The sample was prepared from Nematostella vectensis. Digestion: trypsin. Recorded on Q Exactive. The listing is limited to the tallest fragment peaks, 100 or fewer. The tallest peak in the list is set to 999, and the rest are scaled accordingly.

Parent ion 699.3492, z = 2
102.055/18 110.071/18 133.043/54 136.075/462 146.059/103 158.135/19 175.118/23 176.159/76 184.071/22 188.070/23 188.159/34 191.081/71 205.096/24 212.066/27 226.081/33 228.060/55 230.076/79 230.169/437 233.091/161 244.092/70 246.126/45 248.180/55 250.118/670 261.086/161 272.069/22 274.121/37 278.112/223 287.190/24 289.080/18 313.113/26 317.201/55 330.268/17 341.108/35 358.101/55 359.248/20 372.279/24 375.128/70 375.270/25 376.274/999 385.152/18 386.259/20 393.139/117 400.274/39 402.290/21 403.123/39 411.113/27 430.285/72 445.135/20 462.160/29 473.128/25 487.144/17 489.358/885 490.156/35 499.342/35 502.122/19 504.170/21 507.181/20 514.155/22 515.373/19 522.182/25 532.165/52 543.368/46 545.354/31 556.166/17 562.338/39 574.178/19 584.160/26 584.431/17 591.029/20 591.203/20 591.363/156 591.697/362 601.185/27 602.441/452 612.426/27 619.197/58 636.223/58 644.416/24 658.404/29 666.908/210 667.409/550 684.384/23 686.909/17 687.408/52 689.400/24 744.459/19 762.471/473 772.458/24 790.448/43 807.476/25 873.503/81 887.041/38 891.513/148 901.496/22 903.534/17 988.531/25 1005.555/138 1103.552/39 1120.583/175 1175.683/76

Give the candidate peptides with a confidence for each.
* NYDNEC[Carbamidomethyl]LLK[TMT6plex]	99%

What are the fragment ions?
376.274 y1 | 489.358 y2 | 250.118 a2 | 762.471 y4 | 136.075 imm. Y | 602.441 y3 | 230.169 tag ion | 278.112 b2 | 1120.583 y7 | 261.086 b2-NH3 | 891.513 y5 | 1005.555 y6 | 393.139 b3 | 873.503 y5-H2O | 230.076 internal DN | 375.128 b3-H2O | 244.092 internal NE | 619.197 b5-NH3 | 636.223 b5 | 133.043 imm. C(cam) | 246.126 internal C[Carbamidomethyl]L-CO | 1103.552 y7-NH3 | 274.121 internal C[Carbamidomethyl]L | 490.156 b4-NH3 | 226.081 internal NE-H2O | 988.531 y6-NH3 | 522.182 internal YDNE | 359.248 y1-NH3 | 507.181 b4 | 744.459 y4-H2O | 102.055 imm. E | 584.431 y3-H2O

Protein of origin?
Kazal-like domain-containing protein (NEMVEDRAFT_v1g107508, A7S7B8), residues 223 to 231 (not unique: other genes encoding it, 1).